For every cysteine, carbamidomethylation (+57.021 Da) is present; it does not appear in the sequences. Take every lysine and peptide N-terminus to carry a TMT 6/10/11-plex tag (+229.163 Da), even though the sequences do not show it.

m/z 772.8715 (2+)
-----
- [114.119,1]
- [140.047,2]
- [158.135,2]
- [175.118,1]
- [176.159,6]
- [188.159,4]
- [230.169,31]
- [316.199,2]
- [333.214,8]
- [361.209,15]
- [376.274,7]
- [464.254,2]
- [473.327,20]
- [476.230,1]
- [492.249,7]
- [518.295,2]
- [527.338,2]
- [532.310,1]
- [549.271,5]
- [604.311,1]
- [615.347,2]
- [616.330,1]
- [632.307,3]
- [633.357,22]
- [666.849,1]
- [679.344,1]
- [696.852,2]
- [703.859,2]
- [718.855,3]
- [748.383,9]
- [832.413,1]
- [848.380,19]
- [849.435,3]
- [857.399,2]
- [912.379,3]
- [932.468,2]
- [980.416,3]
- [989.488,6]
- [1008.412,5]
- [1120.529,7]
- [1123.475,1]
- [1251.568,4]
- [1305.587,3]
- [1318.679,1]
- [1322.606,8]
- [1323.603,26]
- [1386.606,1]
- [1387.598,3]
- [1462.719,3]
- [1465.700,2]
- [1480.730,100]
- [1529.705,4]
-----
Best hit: MMGM(ox)TDCPK (99%)
Modifications: oxidation on M4
Calculated monoisotopic mass: 1543.7273 Da
Precursor error: +0.8 ppm
Intensity explained: 47%
Cleavages seen: 8 of 8
Protein's organism: Nematostella vectensis
Neutral mass: 1543.728 Da
Residues the ladder does not order: none
Peak identities: y1 (376.27); y2 (473.33); y3 (633.36); y4 (748.38); y5 (849.44); b1 (361.21); b2 (492.25); b3 (549.27); b6 (912.38); y3-H2O (615.35); y3-NH3 (616.33); y6-CH4SO (932.47); y7-CH4SO (989.49); y8-CH4SO (1120.53); b4-CH4SO (632.31); b6-CH4SO (848.38); b7-CH4SO (1008.41); a1 (333.21); a2 (464.25); whole tag (230.17)

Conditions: Sample: Nematostella vectensis. Sample details: material: decellularized mesoglea (extracellular matrix). Enzymatic digestion was performed using trypsin. For these measurements the instrument was Q Exactive.